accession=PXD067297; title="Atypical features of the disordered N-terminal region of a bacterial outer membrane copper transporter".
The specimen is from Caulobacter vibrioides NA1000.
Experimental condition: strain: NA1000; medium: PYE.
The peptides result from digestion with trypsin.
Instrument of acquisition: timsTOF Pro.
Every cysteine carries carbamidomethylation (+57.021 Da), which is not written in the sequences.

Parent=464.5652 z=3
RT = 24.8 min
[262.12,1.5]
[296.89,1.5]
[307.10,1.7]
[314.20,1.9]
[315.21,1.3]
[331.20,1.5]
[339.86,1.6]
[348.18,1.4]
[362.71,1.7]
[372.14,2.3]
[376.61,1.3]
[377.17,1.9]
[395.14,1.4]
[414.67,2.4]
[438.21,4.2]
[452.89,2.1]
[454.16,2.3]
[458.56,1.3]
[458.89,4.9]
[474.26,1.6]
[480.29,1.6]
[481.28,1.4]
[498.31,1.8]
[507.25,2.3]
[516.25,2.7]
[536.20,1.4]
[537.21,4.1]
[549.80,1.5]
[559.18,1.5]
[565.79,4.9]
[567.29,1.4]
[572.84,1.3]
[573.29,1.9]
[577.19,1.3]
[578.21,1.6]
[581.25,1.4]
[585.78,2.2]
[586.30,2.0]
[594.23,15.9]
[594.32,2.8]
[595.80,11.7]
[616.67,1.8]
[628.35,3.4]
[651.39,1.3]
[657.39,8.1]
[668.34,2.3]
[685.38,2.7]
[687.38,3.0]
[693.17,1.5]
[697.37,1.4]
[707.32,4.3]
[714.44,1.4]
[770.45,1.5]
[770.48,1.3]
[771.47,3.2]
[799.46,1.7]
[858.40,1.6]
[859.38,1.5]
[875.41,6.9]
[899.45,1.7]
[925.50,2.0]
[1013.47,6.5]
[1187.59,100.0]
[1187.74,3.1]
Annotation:
* 377.17 = y_3
* 537.21 = y_4
* 594.23 = y_5
* 707.32 = y_6
* 875.41 = y_8
* 438.21 = y_8^2
* 516.25 = y_9^2
* 565.79 = y_10^2
* 1187.59 = y_11
* 262.12 = b_3
* 685.38 = b_7
* 507.25 = y_9-H2O^2
* 585.78 = y_11-NH3^2
* 458.56 = parent-H2O^3
* 458.89 = parent-NH3^3
Leading candidate: GFGVRPALGCSDR
Probability: 99%
Other contenders: n/a
PTMs: only the fixed ones | Matched intensity: 59% | Bonds covered: 8 of 12 | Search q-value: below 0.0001 | From protein: 2-dehydro-3-deoxygluconokinase (CCNA_01563, A0A0H3C7R2) | Position in protein: 115-127 | Precursor neutral mass: 1390.674 Da